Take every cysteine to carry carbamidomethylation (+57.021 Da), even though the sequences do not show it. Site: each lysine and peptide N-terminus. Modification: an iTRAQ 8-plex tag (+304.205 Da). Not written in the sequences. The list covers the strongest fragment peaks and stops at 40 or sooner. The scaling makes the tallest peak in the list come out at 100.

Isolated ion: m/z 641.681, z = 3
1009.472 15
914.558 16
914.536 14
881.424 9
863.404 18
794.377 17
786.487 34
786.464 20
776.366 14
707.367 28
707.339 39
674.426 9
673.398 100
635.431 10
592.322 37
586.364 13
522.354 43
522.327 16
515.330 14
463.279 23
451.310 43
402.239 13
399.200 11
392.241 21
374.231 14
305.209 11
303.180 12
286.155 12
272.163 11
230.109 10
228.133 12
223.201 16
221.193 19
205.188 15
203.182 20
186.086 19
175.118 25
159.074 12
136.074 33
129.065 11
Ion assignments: {"175.118": "y1 +R", "303.180": "y2 +Q", "402.239": "y3 +V", "515.330": "y4 +L", "586.364": "y5 +A", "673.398": "y6 +S", "786.487": "y7 +I", "914.536": "y8 +Q", "392.241": "b1 +S", "463.279": "b2 +A", "592.322": "b3 +E", "707.339": "b4 +D", "794.377": "b5 +S", "881.424": "b6 +S", "1009.472": "b7 +Q", "286.155": "y2-NH3", "776.366": "b5-H2O", "863.404": "b6-H2O", "159.074": "internal-SA", "228.133": "internal-VQ", "305.209": "tag ion"}
Best candidate: SAEDSSQQISALVQR 99%
Chemical formula: C72[13C]7H135N24[15N]O30
Monoisotopic mass: 1922.0012 Da
Explained intensity: 56%
Cleavages seen: 14 of 14
Protein's organism: Felis catus
Measured neutral mass: 1922.021 Da
Order not shown by the fragments: none

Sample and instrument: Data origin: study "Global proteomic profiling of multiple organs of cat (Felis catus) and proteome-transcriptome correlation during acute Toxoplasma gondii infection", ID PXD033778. The biological source of the sample is Felis catus. Experimental condition: time: 7 days post-infection. Digestion protease: trypsin. MS used: TripleTOF 5600.